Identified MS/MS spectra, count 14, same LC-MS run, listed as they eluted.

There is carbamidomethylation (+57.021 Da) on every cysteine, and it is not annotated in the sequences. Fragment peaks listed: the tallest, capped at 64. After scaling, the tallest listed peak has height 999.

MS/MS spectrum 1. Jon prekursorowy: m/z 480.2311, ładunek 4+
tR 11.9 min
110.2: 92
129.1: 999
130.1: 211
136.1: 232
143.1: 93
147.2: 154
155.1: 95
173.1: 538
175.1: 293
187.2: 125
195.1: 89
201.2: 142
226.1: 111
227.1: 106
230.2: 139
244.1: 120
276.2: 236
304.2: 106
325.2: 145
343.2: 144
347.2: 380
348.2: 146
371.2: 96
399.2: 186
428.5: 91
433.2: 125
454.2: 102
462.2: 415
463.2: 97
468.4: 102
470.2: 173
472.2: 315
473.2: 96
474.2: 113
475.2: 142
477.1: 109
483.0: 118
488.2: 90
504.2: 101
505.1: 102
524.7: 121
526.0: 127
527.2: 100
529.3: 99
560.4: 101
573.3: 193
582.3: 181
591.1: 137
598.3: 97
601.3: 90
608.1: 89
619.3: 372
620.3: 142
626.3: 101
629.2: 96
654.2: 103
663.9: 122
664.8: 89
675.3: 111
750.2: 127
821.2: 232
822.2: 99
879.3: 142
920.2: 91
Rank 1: TKLEPGEDKVDDEDATR (99%)
Precursor error: -0.5 ppm
Measured neutral mass: 1916.895 Da
Assigned peaks: 462.2 is y(4), 347.2 is y(3), 472.2 is b(4), 175.1 is y(1), 276.2 is y(2), 821.2 is y(7), 573.3 is y(5)-H2O or y(10)-H2O²⁺, 325.2 is b(3)-H2O, 343.2 is b(3), 230.2 is b(2), 591.1 is y(5), 524.7 is y(9)²⁺ or b(14)³⁺, 675.3 is y(12)²⁺, 626.3 is b(6), 822.2 is y(7) M+1, 463.2 is y(4) M+1, 473.2 is b(4) M+1

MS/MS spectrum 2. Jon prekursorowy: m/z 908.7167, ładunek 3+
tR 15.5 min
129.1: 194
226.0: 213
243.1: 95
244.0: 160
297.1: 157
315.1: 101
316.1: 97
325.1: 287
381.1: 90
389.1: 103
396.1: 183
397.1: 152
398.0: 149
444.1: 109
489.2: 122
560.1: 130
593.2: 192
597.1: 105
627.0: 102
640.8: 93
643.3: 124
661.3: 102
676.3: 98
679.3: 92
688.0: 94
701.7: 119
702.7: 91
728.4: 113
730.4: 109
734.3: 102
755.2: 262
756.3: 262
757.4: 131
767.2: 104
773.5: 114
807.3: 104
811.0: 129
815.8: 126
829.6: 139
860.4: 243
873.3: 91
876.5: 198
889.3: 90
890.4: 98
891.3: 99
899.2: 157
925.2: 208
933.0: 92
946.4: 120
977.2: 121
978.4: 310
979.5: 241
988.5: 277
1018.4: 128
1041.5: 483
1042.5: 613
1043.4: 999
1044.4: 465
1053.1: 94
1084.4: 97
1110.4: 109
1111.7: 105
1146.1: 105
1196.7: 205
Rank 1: SSSATADEGAENAEDAAEDAGEKEGAGGK (90%)
Precursor error: +0.2 ppm
Measured neutral mass: 2723.128 Da
Assigned peaks: 978.4 is a(11), 988.5 is y(21)²⁺ or b(11)-H2O, 1196.7 is y(25)²⁺, 129.1 is y(1)-H2O, 244.0 is b(3)-H2O or y(3)-NH3, 1018.4 is y(11), 1110.4 is y(23)²⁺, 1146.1 is y(24)²⁺, 767.2 is y(16)²⁺, 389.1 is y(5), 315.1 is b(4)-H2O or y(4)-NH3, 243.1 is y(3)-H2O, 1053.1 is y(22)²⁺

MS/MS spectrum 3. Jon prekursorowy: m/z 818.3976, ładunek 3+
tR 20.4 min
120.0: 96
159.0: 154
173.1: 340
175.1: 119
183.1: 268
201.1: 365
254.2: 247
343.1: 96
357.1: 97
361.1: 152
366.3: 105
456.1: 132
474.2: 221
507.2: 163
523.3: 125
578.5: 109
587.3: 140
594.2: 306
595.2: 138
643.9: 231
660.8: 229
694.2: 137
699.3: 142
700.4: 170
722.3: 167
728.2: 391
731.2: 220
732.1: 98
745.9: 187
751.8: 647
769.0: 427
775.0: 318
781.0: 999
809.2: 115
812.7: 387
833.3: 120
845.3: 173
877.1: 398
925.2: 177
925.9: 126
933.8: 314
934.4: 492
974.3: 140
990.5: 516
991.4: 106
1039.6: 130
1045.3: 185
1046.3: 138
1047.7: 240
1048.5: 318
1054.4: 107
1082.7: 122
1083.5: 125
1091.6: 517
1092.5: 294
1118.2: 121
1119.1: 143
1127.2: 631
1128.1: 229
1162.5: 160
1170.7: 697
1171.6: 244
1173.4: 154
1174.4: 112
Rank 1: ISASDLNSEHIIQAENHSFANR (99%)
Precursor error: -0.9 ppm
Measured neutral mass: 2452.171 Da
Assigned peaks: 781.0 is y(21)³⁺, 1170.7 is y(21)²⁺, 751.8 is y(20)³⁺, 1127.2 is y(20)²⁺, 1091.6 is y(19)²⁺, 990.5 is y(17)²⁺, 934.4 is y(16)²⁺, 769.0 is y(13)²⁺, 877.1 is y(15)²⁺, 728.2 is y(19)³⁺, 812.7 is prec-H2O³⁺, 201.1 is b(2), 173.1 is a(2), 1048.5 is y(18)²⁺, 594.2 is y(5), 183.1 is b(2)-H2O, 254.2 is b(3)-H2O or y(4)²⁺, 1047.7 is b(19)²⁺, 643.9 is y(11)²⁺, 660.8 is y(17)³⁺, 474.2 is b(5), 731.2 is y(6), 1045.3 is y(9), 845.3 is y(7), 700.4 is y(12)²⁺, 507.2 is y(4), 1173.4 is y(10), 587.3 is b(6), 974.3 is y(8) or b(18)²⁺, 595.2 is y(5) M+1, 1046.3 is y(9) M+1, 456.1 is b(5)-H2O, 523.3 is y(9)²⁺, 1118.2 is y(20)-H2O²⁺, 833.3 is y(14)²⁺, 175.1 is y(1), 1174.4 is y(10) M+1, 1054.4 is b(10), 366.3 is y(6)²⁺, 732.1 is y(6) M+1, 120.0 is Imm-F, 343.1 is y(3)-NH3

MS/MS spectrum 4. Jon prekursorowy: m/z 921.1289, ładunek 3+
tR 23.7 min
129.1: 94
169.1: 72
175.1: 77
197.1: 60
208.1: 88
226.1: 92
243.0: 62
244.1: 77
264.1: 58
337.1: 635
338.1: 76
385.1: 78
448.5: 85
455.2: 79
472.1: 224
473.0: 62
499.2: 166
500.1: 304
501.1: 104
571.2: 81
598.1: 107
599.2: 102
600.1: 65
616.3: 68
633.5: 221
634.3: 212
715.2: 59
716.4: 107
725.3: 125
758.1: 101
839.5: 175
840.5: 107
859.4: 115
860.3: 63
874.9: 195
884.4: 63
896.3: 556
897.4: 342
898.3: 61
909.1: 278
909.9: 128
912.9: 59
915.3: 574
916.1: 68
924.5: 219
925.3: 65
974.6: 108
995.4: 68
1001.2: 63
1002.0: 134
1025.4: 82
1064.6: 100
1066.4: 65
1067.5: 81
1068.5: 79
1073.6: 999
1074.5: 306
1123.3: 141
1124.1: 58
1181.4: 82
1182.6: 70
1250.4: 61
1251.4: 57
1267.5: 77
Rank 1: QPQYVPTMPNSSHLDAVPQATPINR (99%)
Precursor error: -0.2 ppm
Measured neutral mass: 2760.365 Da
Assigned peaks: 1073.6 is y(20)²⁺, 337.1 is b(3)-NH3, 915.3 is prec-H2O³⁺, 896.3 is y(8), 897.4 is y(8) M+1, 500.1 is b(4)-NH3, 909.1 is y(17)²⁺, 924.5 is b(17)-H2O²⁺, 874.9 is b(16)-H2O²⁺, 839.5 is b(15)-H2O²⁺, 499.2 is y(4) or b(4)-H2O, 1123.3 is y(21)²⁺ or b(21)-H2O²⁺, 725.3 is b(13)-H2O²⁺, 974.6 is y(18)²⁺, 716.4 is y(13)²⁺ or y(20)³⁺, 501.1 is b(4)-NH3 M+1, 1064.6 is y(20)-H2O²⁺, 226.1 is b(2), 208.1 is b(2)-H2O, 1181.4 is y(11), 1025.4 is y(19)²⁺ or b(9)-NH3, 385.1 is y(3)-NH3, 175.1 is y(1), 1182.6 is y(11) M+1, 616.3 is b(5), 995.4 is y(9), 1066.4 is y(10)

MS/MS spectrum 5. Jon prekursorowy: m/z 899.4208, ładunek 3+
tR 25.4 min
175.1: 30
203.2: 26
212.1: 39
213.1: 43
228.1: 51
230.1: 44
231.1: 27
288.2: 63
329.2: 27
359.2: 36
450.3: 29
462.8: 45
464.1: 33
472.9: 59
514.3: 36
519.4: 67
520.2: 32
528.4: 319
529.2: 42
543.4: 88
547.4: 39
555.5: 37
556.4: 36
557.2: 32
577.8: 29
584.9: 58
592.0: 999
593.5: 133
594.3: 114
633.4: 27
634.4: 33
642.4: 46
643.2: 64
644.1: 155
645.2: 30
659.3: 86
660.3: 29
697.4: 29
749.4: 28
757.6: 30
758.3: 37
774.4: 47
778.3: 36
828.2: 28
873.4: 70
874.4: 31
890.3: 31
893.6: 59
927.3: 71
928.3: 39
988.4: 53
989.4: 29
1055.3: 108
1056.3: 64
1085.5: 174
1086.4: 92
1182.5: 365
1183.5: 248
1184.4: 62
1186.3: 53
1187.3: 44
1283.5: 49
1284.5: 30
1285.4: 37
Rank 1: MCQHSPSVQMVQTPPDVDLEELR (99%)
Precursor error: +0.1 ppm
Measured neutral mass: 2695.241 Da
Assigned peaks: 592.0 is y(10)²⁺, 1182.5 is y(10), 528.4 is b(9)²⁺, 1183.5 is y(10) M+1, 1085.5 is y(9), 644.1 is b(5), 593.5 is b(10)²⁺, 1055.3 is b(9), 1086.4 is y(9) M+1, 543.4 is y(9)²⁺, 659.3 is y(5), 927.3 is b(8), 873.4 is y(7), 643.2 is b(11)²⁺, 1056.3 is b(9) M+1, 288.2 is y(2), 988.4 is y(8), 1186.3 is b(10), 1283.5 is y(11), 774.4 is y(6), 1187.3 is b(10) M+1, 928.3 is b(8) M+1, 1285.4 is b(11), 464.1 is b(8)²⁺, 874.4 is y(7) M+1, 645.2 is b(5) M+1, 175.1 is y(1), 1284.5 is y(11) M+1, 660.3 is y(5) M+1, 989.4 is y(8) M+1, 828.2 is b(7)

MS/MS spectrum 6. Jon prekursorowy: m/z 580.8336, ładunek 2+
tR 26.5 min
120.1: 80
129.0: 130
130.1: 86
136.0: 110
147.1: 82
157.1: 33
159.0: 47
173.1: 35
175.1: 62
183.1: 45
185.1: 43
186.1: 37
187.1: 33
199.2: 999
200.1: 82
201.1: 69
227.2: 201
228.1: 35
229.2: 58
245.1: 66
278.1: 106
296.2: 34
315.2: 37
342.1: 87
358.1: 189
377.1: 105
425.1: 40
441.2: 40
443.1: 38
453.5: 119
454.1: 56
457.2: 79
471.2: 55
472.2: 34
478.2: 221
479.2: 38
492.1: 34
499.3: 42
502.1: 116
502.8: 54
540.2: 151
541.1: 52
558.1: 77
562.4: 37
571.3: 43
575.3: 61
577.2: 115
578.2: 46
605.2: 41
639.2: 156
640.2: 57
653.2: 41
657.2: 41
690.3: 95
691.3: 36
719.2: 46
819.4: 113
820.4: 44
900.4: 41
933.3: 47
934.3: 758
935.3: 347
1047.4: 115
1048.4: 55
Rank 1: IIDELVTVMK (99%)
Precursor error: +0.3 ppm
Measured neutral mass: 1159.653 Da
Assigned peaks: 199.2 is a(2), 934.3 is y(8), 935.3 is y(8) M+1, 478.2 is y(4), 227.2 is b(2), 129.0 is y(1)-H2O, 1047.4 is y(9), 577.2 is y(5), 819.4 is y(7), 278.1 is y(2), 377.1 is y(3), 690.3 is y(6), 342.1 is b(3), 147.1 is y(1), 471.2 is b(4), 1048.4 is y(9) M+1, 578.2 is y(5) M+1, 820.4 is y(7) M+1, 479.2 is y(4) M+1, 443.1 is a(4), 691.3 is y(6) M+1

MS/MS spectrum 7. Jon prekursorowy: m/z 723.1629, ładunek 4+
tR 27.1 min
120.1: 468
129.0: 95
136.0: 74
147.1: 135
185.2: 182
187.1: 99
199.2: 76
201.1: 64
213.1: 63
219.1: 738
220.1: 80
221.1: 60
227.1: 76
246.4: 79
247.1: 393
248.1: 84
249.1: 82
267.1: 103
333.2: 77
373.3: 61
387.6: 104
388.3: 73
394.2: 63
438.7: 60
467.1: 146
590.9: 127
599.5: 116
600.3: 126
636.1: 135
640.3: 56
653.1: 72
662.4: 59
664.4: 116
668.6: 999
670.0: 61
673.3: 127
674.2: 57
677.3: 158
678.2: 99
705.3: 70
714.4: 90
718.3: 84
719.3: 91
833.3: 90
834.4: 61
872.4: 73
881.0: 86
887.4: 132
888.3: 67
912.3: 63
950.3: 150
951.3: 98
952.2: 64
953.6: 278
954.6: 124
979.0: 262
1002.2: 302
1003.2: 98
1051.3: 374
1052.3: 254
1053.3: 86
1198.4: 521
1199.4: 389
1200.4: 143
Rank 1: ETHVPIPLPPQQTQQRPLSLLQAGIK (90%)
Precursor error: -0.4 ppm
Measured neutral mass: 2888.622 Da
Assigned peaks: 668.6 is y(18)³⁺, 1002.2 is y(18)²⁺, 953.6 is y(17)²⁺, 677.3 is b(6), 467.1 is b(4), 147.1 is y(1), 636.1 is y(17)³⁺, 887.4 is b(8), 387.6 is b(7)²⁺, 129.0 is y(1)-H2O, 388.3 is y(4), 888.3 is b(8) M+1, 213.1 is b(2)-H2O

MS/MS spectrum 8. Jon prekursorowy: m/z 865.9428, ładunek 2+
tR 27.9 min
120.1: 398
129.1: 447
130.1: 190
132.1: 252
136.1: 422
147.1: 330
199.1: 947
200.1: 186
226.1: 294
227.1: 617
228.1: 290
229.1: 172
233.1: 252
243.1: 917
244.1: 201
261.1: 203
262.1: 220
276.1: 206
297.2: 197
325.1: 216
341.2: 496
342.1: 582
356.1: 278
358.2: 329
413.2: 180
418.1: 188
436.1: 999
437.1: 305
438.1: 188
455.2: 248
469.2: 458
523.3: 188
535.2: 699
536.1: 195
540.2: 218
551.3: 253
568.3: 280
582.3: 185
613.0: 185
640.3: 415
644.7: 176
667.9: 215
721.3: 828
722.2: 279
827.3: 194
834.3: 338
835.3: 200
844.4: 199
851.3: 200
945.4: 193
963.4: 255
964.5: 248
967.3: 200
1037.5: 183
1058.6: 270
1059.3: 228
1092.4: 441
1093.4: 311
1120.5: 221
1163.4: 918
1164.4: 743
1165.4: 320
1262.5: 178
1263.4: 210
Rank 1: LINQVAEEIWVCEK (99%)
Precursor error: +0.1 ppm
Measured neutral mass: 1729.871 Da
Assigned peaks: 436.1 is y(3), 199.1 is a(2), 1163.4 is y(9), 721.3 is y(5), 1164.4 is y(9) M+1, 535.2 is y(4), 227.1 is b(2), 341.2 is b(3), 469.2 is b(4), 129.1 is y(1)-H2O, 1092.4 is y(8), 834.3 is y(6), 147.1 is y(1), 1093.4 is y(8) M+1, 437.1 is y(3) M+1, 568.3 is b(5), 722.2 is y(5) M+1, 963.4 is y(7), 551.3 is b(5)-NH3, 540.2 is a(5), 276.1 is y(2), 835.3 is y(6) M+1, 536.1 is y(4) M+1, 945.4 is y(7)-H2O, 418.1 is y(3)-H2O, 582.3 is y(9)²⁺, 1262.5 is y(10)

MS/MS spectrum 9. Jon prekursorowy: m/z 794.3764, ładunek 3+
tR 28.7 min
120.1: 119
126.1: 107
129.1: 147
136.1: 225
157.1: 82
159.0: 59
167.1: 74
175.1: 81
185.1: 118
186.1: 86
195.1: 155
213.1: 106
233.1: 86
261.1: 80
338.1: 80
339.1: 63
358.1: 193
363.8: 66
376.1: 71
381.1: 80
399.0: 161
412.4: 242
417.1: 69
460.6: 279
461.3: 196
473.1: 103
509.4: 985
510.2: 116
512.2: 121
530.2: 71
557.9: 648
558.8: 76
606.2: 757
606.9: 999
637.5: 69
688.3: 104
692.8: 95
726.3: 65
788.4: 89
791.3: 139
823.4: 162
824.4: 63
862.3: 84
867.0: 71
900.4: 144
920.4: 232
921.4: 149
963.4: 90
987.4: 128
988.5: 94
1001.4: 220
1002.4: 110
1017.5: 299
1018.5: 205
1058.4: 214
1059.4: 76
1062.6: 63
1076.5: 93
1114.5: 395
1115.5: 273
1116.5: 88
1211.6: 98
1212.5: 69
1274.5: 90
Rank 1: QEFDESSDWAGKPIPGWLYR (90%)
Precursor error: -2.1 ppm
Measured neutral mass: 2380.107 Da
Assigned peaks: 136.1 is Imm-Y, 1001.4 is y(8), 823.4 is y(14)²⁺, 791.3 is y(6), 120.1 is Imm-F, 1002.4 is y(8) M+1, 788.4 is prec-H2O³⁺, 175.1 is y(1), 338.1 is y(2), 867.0 is y(15)²⁺, 637.5 is y(4), 1062.6 is y(18)²⁺, 159.0 is Imm-W

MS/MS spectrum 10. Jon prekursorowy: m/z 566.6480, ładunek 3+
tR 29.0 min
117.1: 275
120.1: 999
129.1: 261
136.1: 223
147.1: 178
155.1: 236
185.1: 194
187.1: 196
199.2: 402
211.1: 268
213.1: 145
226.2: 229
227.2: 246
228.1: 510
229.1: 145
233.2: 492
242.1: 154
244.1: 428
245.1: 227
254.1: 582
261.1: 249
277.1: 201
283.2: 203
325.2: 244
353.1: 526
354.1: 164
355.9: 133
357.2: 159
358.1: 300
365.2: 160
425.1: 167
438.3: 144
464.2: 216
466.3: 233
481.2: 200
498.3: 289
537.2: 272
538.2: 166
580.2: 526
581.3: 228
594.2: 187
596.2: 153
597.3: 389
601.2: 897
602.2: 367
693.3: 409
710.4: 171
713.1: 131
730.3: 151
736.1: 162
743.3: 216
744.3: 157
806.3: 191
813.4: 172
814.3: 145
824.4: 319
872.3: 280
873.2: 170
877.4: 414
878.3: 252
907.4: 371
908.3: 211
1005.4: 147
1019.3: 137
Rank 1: VQPGVVLQFEPM[Oxidation]LPK (99%)
Precursor error: -0.0 ppm
Measured neutral mass: 1696.922 Da
Assigned peaks: 120.1 is Imm-F, 601.2 is y(5), 580.2 is b(6), 228.1 is b(2), 244.1 is y(2), 877.4 is y(7), 693.3 is b(7), 602.2 is y(5) M+1, 878.3 is y(7) M+1, 325.2 is b(3), 581.3 is b(6) M+1, 464.2 is b(5)-NH3, 481.2 is b(5), 147.1 is y(1), 736.1 is y(13)²⁺, 357.2 is y(3), 730.3 is y(6), 1005.4 is y(8)

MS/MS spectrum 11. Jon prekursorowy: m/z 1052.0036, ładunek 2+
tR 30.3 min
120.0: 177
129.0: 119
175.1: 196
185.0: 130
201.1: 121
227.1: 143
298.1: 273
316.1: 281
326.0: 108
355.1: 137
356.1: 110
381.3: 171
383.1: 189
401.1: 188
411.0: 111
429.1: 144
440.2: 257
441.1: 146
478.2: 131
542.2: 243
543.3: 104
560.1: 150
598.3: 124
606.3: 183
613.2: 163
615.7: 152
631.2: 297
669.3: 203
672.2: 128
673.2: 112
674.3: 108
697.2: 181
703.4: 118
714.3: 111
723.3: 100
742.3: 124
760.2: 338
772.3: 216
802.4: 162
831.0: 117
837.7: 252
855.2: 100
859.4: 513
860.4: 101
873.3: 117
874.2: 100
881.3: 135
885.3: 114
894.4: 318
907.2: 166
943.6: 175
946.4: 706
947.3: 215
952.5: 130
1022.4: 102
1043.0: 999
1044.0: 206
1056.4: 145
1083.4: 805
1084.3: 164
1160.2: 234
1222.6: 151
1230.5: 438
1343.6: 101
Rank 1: EADIMAEIFHSGPVQATMR (99%)
Precursor error: +0.1 ppm
Measured neutral mass: 2101.993 Da
Assigned peaks: 1043.0 is prec-H2O²⁺, 1083.4 is y(10), 946.4 is y(9), 859.4 is y(8), 1230.5 is y(11), 760.2 is b(7), 894.4 is y(16)²⁺, 631.2 is b(6), 316.1 is b(3), 298.1 is b(3)-H2O, 542.2 is b(5)-H2O or y(10)²⁺, 772.3 is y(14)²⁺, 947.3 is y(9) M+1, 175.1 is y(1), 401.1 is a(4), 606.3 is y(5), 120.0 is Imm-F, 1084.3 is y(10) M+1, 613.2 is b(6)-H2O, 802.4 is y(7), 615.7 is y(11)²⁺, 560.1 is b(5), 429.1 is b(4), 478.2 is y(4), 742.3 is b(7)-H2O, 201.1 is b(2), 873.3 is b(8), 1343.6 is y(12), 860.4 is y(8) M+1

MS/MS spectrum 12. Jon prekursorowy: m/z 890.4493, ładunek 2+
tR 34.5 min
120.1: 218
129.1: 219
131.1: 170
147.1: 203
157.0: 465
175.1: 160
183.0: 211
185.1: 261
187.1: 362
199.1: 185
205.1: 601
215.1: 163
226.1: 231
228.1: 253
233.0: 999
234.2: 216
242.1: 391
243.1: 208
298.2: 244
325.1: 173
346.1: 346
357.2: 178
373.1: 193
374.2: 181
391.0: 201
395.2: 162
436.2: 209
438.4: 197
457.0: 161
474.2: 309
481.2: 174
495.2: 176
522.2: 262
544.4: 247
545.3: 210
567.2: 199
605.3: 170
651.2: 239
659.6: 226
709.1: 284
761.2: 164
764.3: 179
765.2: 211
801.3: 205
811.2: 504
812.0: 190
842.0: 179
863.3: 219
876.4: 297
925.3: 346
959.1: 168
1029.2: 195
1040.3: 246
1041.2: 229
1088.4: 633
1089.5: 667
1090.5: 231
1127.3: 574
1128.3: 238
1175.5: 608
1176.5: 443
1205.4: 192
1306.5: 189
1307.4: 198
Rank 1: TMLQMSPQVLEMMIK (99%)
Precursor error: +2.1 ppm
Measured neutral mass: 1778.884 Da
Assigned peaks: 233.0 is b(2), 1088.4 is y(9), 1175.5 is y(10), 205.1 is a(2), 1176.5 is y(10) M+1, 242.1 is y(2)-H2O, 346.1 is b(3), 474.2 is b(4), 522.2 is y(4), 651.2 is y(5), 863.3 is y(7), 129.1 is y(1)-H2O, 147.1 is y(1), 391.0 is y(3), 373.1 is y(3)-H2O, 1306.5 is y(11), 764.3 is y(6), 605.3 is b(5), 215.1 is b(2)-H2O

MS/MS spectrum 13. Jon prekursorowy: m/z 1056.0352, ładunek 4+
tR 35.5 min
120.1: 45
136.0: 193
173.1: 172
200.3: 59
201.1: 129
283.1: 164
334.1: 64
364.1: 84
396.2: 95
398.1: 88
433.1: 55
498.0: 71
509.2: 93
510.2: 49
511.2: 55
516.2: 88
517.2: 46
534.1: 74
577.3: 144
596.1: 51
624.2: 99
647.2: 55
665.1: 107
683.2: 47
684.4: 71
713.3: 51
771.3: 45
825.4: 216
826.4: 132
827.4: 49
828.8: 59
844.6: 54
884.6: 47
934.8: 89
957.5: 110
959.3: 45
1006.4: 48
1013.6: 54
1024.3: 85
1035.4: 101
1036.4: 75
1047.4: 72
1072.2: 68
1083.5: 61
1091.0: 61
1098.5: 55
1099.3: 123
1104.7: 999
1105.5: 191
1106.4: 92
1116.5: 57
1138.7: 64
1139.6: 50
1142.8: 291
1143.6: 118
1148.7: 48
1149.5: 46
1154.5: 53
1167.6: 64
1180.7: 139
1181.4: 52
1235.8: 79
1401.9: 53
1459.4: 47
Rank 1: SIYSTMIDPGQIIFGQGSDALLHSSTTHDLPLPPNALGEK (90%)
Precursor error: +0.4 ppm
Measured neutral mass: 4220.112 Da
Assigned peaks: 1104.7 is y(32)³⁺, 1142.8 is y(33)³⁺, 825.4 is y(8), 136.0 is Imm-Y, 173.1 is a(2), 826.4 is y(8) M+1, 201.1 is b(2), 957.5 is y(18)²⁺, 665.1 is b(6)-H2O, 1035.4 is y(10), 934.8 is y(27)³⁺, 364.1 is b(3), 1036.4 is y(10) M+1, 534.1 is b(5)-H2O, 1047.4 is b(10)-H2O, 433.1 is b(4)-H2O, 1148.7 is y(11), 683.2 is b(6), 120.1 is Imm-F

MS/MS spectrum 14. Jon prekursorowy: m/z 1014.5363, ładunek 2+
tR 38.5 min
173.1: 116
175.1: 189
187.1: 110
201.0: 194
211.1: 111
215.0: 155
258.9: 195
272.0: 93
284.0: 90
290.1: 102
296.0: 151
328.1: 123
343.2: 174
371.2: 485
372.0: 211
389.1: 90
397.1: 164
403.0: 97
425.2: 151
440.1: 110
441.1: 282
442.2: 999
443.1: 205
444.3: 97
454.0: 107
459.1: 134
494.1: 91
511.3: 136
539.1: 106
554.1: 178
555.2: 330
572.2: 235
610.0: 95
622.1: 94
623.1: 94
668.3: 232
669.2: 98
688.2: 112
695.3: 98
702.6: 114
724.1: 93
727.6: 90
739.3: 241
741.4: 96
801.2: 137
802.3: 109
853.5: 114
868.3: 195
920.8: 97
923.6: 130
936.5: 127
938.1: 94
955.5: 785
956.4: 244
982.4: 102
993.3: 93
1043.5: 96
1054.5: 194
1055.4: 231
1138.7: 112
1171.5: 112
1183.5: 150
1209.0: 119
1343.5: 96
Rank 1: ISIEELCEVSEALIAPVR (99%)
Precursor error: -1.4 ppm
Measured neutral mass: 2027.058 Da
Assigned peaks: 442.2 is y(4), 955.5 is y(9), 371.2 is y(3), 555.2 is y(5), 739.3 is y(7), 572.2 is b(5), 668.3 is y(6), 1055.4 is b(9)-H2O, 868.3 is y(8), 201.0 is b(2), 1054.5 is y(10), 175.1 is y(1), 554.1 is b(5)-H2O, 296.0 is b(3)-H2O, 425.2 is b(4)-H2O or y(4)-NH3, 1183.5 is y(11), 173.1 is a(2), 669.2 is y(6) M+1, 1343.5 is y(12)

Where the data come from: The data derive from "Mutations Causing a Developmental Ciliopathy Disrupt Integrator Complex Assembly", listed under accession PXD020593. The study covers Drosophila melanogaster and Homo sapiens. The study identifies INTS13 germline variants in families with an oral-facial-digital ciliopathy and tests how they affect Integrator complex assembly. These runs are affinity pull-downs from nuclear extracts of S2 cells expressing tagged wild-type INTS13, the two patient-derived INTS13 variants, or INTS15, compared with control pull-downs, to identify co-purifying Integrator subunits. Recorded for this sample: strain: S2. Protein cleavage by trypsin. Tandem mass spectra were obtained on Orbitrap Fusion. Expect fragment mass errors of up to 0.5 m/z.